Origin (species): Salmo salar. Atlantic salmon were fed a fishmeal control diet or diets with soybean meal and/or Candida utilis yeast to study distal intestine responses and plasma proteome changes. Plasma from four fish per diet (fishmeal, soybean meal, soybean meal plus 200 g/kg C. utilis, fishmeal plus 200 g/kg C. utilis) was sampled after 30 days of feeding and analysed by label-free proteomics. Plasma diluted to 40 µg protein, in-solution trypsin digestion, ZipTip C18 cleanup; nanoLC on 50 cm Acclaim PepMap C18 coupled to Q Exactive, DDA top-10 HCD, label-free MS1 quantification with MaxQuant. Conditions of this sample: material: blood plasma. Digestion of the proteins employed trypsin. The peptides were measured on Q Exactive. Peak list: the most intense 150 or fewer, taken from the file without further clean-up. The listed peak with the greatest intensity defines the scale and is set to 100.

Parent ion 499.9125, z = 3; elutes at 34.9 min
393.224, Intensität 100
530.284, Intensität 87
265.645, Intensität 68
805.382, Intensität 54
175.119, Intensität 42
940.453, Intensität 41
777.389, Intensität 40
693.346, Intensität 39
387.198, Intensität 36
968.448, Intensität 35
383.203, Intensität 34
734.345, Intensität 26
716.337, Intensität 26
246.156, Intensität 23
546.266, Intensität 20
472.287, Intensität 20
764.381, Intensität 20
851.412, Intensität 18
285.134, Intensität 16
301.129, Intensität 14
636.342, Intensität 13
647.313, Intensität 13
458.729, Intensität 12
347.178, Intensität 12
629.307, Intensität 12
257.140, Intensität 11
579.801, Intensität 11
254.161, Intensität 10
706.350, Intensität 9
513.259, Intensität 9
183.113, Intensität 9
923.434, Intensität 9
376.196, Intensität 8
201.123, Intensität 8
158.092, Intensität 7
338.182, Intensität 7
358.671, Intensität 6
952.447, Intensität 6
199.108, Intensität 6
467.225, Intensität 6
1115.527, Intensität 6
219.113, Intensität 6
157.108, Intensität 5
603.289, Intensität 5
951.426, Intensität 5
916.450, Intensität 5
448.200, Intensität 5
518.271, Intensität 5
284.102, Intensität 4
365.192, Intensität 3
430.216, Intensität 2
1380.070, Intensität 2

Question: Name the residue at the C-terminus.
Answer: Residue: arginine (R).

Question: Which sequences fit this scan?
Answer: RPEYTSAYHFAR
ID confidence: confident, 99%

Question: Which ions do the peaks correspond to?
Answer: y3+ at 393.224 | y4+ at 530.284 | y4++ at 265.645 | b7+ at 805.382 | y1+ at 175.119 | a8+ at 940.453 | a7+ at 777.389 | y5+ at 693.346 | b8+ at 968.448 | b3+ at 383.203 | b6+ at 734.345 | b6-H2O+ at 716.337 | y2+ at 246.156 | b4+ at 546.266 | y6+ at 764.381 | y7+ at 851.412 | internal HF at 285.134 | internal YH at 301.129 | b5+ at 647.313 | y5++ at 347.178 | b5-H2O+ at 629.307 | internal HF-CO at 257.140 | b2+ at 254.161 | a6+ at 706.350 | y4-NH3+ at 513.259 | y3-NH3+ at 376.196 | y1-NH3+ at 158.092 | b6-H2O++ at 358.671 | y9+ at 1115.527 | internal FA at 219.113 | y1-H2O+ at 157.108 | b8-NH3+ at 951.426 | internal YHF at 448.200 | a4+ at 518.271 | b3-H2O+ at 365.192